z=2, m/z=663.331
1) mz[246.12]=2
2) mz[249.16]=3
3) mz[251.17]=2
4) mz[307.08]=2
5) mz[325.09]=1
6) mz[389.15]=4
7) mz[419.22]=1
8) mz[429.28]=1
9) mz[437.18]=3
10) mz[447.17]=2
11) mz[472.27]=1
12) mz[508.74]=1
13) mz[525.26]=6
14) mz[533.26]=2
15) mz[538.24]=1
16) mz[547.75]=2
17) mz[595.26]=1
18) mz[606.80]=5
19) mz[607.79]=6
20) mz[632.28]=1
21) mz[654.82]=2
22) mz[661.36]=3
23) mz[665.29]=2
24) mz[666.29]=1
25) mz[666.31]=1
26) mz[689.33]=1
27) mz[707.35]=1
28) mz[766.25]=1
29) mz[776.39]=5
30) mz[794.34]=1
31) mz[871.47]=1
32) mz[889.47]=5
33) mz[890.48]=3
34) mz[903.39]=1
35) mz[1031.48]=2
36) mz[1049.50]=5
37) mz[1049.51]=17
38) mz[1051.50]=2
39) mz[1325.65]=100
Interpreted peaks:
ion	m/z
a2+	249.16
internal C(cam)ID	389.15
b3+	437.18
y9++	525.26
y5+	533.26
y10++	606.80
prec-NH3++	654.82
y6+	661.36
b5+	665.29
y7+	776.39
y8-H2O+	871.47
y8+	889.47
y9-H2O+	1031.48
y9+	1049.51
prec+	1325.65
Peptide candidates:
1. LYC(cam)IDKNGNTK (near certain)
Calculated mass: 1324.6445 Da | Backbone bonds with an ion: 6 of 10 | Protein match: DNA-binding beta-propeller fold protein YncE (SAMN05444388_10112, A0A1M5FMB6) | Residues: 352-362 | Species: Flavobacterium johnsoniae | Order not shown by the fragments: N7-K11

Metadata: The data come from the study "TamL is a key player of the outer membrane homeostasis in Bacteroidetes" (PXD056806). Species: Flavobacterium johnsoniae. Proteins were proteolysed with trypsin. Tandem mass spectra were obtained on timsTOF Pro.